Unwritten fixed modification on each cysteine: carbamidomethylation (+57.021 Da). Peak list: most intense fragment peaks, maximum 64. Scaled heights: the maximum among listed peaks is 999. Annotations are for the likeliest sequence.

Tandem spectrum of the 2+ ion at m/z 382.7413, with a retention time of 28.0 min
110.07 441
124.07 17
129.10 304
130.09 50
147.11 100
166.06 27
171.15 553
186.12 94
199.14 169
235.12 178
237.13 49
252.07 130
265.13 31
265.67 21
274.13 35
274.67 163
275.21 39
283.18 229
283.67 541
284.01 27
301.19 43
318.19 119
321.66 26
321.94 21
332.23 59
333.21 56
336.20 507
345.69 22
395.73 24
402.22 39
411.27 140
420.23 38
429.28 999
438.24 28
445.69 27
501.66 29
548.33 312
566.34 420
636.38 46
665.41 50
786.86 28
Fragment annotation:
m/z 110.07: immonium H
m/z 129.10: y1-H2O
m/z 130.09: y1-NH3
m/z 147.11: y1
m/z 171.15: a2
m/z 186.12: GK internal
m/z 199.14: b2
m/z 235.12: HP internal
m/z 237.13: VH internal
m/z 275.21: y2
m/z 283.18: PGK internal
m/z 283.67: y5²⁺
m/z 318.19: b3-H2O
m/z 332.23: y3
m/z 333.21: y6²⁺
m/z 336.20: b3
m/z 411.27: y4-H2O
m/z 420.23: HPGK internal
m/z 429.28: y4
m/z 566.34: y5
m/z 665.41: y6
Matches:
#1 VVHPGKK: confident, 99%
PTMs: none
Elemental formula: C35H61N11O8
Theoretical neutral mass: 763.4705 Da
Intensity explained: 82%
Bonds covered: 6 of 6

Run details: Organism of origin: Homo sapiens. Fragmentation method: HCD.